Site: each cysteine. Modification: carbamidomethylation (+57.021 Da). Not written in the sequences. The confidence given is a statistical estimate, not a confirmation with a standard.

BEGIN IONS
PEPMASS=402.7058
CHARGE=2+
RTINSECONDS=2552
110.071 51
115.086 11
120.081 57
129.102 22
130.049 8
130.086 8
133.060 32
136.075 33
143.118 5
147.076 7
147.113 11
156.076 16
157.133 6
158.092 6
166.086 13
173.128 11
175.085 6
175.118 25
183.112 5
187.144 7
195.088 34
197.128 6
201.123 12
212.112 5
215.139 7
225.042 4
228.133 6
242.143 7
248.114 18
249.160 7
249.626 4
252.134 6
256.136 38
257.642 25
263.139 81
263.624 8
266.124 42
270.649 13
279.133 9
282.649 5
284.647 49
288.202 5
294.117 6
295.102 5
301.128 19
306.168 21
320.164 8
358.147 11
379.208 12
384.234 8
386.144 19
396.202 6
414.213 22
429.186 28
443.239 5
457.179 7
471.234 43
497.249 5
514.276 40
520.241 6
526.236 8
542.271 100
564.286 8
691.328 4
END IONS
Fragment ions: 166.086 = y1 | 263.139 = y2 | 414.213 = b3 | 471.234 = b4 | 542.271 = b5 | 320.164 = b6 2+ | 396.202 = b3-H2O | 249.160 = a2 | 443.239 = a4 | 514.276 = a5 | 266.124 = int. HGA | 358.147 = int. YHG | 429.186 = int. YHGA | 110.071 = Imm-H | 120.081 = Imm-F | 136.075 = Imm-Y
Ranking: {"LYHGAPF": "95%"}
PTMs: none; Precursor mass error: +0.5 ppm; Matched intensity: 49%; Bond coverage: 4 of 6; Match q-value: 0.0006; Taxon: Homo sapiens; Neutral mass: 803.397 Da

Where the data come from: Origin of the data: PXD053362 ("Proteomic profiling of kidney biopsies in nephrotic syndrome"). The sample is from Homo sapiens. Recorded for this sample: material: laser-microdissected kidney biopsy tissue (FFPE); clinical group: idiopathic nephrotic syndrome. Digestion protease: trypsin. Instrument used: Orbitrap Exploris 480. Fragmentation used: HCD.